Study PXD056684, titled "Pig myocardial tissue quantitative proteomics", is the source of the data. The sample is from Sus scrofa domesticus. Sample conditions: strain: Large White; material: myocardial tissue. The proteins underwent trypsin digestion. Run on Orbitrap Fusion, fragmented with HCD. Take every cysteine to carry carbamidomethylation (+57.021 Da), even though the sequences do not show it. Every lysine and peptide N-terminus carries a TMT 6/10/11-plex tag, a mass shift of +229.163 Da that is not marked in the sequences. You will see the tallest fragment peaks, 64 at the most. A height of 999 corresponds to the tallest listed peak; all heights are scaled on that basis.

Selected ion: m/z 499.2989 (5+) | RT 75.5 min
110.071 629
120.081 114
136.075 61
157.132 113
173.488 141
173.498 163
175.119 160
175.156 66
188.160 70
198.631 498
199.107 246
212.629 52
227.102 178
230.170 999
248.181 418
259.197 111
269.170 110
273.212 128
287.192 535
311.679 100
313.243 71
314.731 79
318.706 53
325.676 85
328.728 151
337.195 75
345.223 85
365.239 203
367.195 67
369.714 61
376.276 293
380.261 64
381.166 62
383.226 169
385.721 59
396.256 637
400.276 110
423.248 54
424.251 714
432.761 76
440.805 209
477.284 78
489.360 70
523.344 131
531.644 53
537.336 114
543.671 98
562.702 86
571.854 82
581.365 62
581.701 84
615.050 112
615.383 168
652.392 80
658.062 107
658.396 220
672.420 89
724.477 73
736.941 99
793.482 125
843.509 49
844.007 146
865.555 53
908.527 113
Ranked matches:
1. GHPETLEKFDKFK | firm
PTMs: only the fixed ones
Calculated mass: 2491.4610 Da
Precursor mass error: -1.2 ppm
Explained intensity: 52%
Backbone bonds with an ion: 10 of 12
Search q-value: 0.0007
Neutral mass: 2491.458 Da
Peak identities: y1+ = 376.276 | y2+ = 523.344 | y3++ = 440.805 | y5++ = 571.854 | y7+++ = 543.671 | y8+++ = 581.365 | y9+++ = 615.050 | y10+++ = 658.062 | b1+ = 287.192 | b2+ = 424.251 | b2++ = 212.629 | b4++ = 325.676 | b5-H2O++ = 367.195 | a1+ = 259.197 | a2+ = 396.256 | imm H = 110.071 | imm F = 120.081 | whole tag = 230.170 | y8+++ 13C = 581.701 | y9+++ 13C = 615.383 | y10+++ 13C = 658.396